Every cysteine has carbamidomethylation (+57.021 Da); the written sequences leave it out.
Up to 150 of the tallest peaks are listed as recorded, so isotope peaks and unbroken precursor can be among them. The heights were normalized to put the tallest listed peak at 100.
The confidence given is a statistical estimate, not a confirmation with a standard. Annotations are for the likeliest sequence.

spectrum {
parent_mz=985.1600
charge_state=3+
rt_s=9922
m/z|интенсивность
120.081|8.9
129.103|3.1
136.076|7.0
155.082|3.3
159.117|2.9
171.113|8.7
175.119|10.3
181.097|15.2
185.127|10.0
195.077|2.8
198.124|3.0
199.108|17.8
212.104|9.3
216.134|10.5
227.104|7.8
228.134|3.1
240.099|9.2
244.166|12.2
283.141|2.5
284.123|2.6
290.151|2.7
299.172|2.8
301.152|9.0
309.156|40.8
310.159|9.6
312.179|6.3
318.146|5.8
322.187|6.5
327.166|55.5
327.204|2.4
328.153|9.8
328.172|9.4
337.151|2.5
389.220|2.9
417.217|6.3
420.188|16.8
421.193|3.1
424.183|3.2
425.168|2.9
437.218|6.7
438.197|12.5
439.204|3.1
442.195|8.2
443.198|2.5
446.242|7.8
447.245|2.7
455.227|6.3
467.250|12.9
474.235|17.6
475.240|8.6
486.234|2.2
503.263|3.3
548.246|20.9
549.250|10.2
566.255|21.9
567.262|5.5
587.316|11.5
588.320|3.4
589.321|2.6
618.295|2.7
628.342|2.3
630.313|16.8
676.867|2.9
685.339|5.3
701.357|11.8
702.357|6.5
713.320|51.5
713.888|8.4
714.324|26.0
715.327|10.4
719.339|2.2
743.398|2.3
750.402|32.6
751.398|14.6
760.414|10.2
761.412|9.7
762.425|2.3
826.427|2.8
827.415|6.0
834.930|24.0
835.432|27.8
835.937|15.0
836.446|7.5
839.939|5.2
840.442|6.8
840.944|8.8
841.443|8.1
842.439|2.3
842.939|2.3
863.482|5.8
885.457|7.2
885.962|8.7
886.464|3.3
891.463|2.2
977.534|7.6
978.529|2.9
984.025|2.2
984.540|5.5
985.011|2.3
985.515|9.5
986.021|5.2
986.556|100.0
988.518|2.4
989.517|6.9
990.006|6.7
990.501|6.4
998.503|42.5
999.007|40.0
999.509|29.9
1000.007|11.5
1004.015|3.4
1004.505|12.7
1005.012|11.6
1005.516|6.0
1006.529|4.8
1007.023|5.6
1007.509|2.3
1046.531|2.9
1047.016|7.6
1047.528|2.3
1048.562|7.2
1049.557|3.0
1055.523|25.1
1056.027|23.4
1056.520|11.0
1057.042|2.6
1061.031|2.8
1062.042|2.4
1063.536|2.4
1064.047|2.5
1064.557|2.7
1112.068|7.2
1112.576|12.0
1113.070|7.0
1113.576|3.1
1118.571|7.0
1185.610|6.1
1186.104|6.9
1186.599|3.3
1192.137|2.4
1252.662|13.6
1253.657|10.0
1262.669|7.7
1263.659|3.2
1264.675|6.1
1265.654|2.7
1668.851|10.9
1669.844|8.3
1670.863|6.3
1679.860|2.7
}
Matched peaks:
175.12 → y1
312.18 → y2
750.40 → y6
863.48 → y7
977.53 → y8
1048.56 → y9
1252.66 → y11
1668.85 → y15
834.93 → y15^2
885.46 → y16^2
998.50 → y18^2
1055.52 → y19^2
1112.07 → y20^2
1185.61 → y21^2
455.23 → b4
826.43 → y15-NH3^2
989.52 → y18-H2O^2
990.01 → y18-NH3^2
1046.53 → y19-H2O^2
1047.02 → y19-NH3^2
240.10 → b2-NH3
337.15 → b3-NH3
437.22 → b4-H2O
438.20 → b4-NH3
566.26 → b5-NH3
713.32 → b6-NH3
299.17 → internal ANL
309.16 → internal QPT-H2O
318.15 → internal PGY
327.17 → internal QPT
328.15 → internal PET
389.22 → internal QFI
442.20 → internal NPET
446.24 → internal FANL
474.24 → internal PTQF
503.26 → internal QFIN
587.32 → internal PTQFI
701.36 → internal PTQFIN
120.08 → imm F
136.08 → imm Y
310.16 → internal QPT-H2O isotope
328.17 → internal QPT isotope
439.20 → b4-NH3 isotope
443.20 → internal NPET isotope
447.25 → internal FANL isotope
475.24 → internal PTQF isotope
567.26 → b5-NH3 isotope
588.32 → internal PTQFI isotope
589.32 → internal PTQFI 2nd isotope
702.36 → internal PTQFIN isotope
714.32 → b6-NH3 isotope
715.33 → b6-NH3 2nd isotope
751.40 → y6 isotope
835.43 → y15^2 isotope
835.94 → y15^2 2nd isotope
836.45 → y15^2 3rd isotope
885.96 → y16^2 isotope
886.46 → y16^2 2nd isotope
990.50 → y18-NH3^2 isotope
999.01 → y18^2 isotope
999.51 → y18^2 2nd isotope
1000.01 → y18^2 3rd isotope
1049.56 → y9 isotope
1056.03 → y19^2 isotope
1056.52 → y19^2 2nd isotope
1112.58 → y20^2 isotope
1113.07 → y20^2 2nd isotope
1113.58 → y20^2 3rd isotope
1186.10 → y21^2 isotope
1186.60 → y21^2 2nd isotope
1253.66 → y11 isotope
1669.84 → y15 isotope
Best hit: QQPTQFINPETPGYVGFANLPNQVHR selected as M+1 85%
Modified residues: none; Monoisotopic mass: 2951.4678 Da; Bonds covered: 14 of 25; Organism: Homo sapiens; Neutral mass: 2952.458 Da (M+1 peak); Residues the ladder does not order: Q1-T4, P9-E10, P12-V15, G16-F17, P21-V24

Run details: The material is from Homo sapiens. Conditions of this sample: material: prostate tissue, FFPE radical prostatectomy; method: Super-SILAC spike-in standard, Q Exactive; extract: whole cell protein extract, FASP digest, SAX fractionation. Enzyme: trypsin. Fragmented by HCD.